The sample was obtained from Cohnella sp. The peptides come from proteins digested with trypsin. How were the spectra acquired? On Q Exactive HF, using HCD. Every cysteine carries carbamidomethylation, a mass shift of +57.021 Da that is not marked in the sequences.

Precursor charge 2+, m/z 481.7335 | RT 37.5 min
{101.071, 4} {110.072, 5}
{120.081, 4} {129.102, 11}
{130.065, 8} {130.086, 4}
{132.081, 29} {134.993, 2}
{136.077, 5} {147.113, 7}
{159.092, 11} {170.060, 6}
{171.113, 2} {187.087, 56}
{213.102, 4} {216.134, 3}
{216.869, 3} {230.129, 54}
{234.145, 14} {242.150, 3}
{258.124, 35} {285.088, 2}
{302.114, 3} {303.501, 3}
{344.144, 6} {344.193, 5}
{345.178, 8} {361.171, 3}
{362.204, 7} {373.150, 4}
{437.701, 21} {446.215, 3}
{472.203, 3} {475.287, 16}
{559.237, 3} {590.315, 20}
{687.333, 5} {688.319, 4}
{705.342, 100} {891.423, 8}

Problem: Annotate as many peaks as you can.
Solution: 101.071 (immonium Q), 129.102 (y1-18), 130.086 (y1-17), 147.113 (y1), 159.092 (immonium W), 216.134 (y2-18), 230.129 (a2), 234.145 (y2), 242.150 (internal LQ), 258.124 (b2), 302.114 (internal WD), 344.144 (internal DDL), 344.193 (y3-18), 345.178 (y3-17), 362.204 (y3), 373.150 (b3), 437.701 (y7-17^2), 446.215 (y7^2), 472.203 (internal DDLQ), 475.287 (y4), 590.315 (y5), 687.333 (y6-18), 688.319 (y6-17), 705.342 (y6), 891.423 (y7)

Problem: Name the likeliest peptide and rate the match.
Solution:
1) AWDDLQSK	firm

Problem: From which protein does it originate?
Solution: 30S ribosomal protein S1 (rpsA, A0ABT6THN4, Cohnella hashimotonis), residues 115 to 122.

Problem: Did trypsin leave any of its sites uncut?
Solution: Count: 0.